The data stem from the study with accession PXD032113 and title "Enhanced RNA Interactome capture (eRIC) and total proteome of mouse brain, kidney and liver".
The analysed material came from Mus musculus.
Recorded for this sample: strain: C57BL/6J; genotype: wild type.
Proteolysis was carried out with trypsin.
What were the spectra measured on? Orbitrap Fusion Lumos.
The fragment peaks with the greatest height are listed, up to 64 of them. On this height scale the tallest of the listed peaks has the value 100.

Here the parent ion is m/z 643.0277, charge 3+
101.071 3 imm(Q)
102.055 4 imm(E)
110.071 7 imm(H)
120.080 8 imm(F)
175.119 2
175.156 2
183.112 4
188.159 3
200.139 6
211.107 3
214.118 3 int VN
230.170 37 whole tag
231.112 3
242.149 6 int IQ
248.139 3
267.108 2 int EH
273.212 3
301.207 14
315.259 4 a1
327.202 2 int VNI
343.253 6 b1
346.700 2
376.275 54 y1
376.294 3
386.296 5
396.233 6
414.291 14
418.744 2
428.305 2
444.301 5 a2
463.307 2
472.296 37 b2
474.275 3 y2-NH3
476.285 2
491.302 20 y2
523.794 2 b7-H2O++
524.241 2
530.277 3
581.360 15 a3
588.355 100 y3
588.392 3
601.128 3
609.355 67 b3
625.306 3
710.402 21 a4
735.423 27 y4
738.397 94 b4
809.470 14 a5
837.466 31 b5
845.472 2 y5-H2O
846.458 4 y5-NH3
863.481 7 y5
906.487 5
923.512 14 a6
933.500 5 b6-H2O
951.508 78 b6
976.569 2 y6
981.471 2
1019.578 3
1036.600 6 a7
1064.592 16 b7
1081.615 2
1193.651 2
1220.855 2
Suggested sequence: [+229.1629]-LEHEVNIQFPDK[+229.1629]
Reliability: 0.99
PTMs: a TMT 6/10/11-plex tag on the N-terminus and a TMT 6/10/11-plex tag on K12 | Formula: C82[13C]8H141N19[15N]2O25 | Observed mass: 1926.061 Da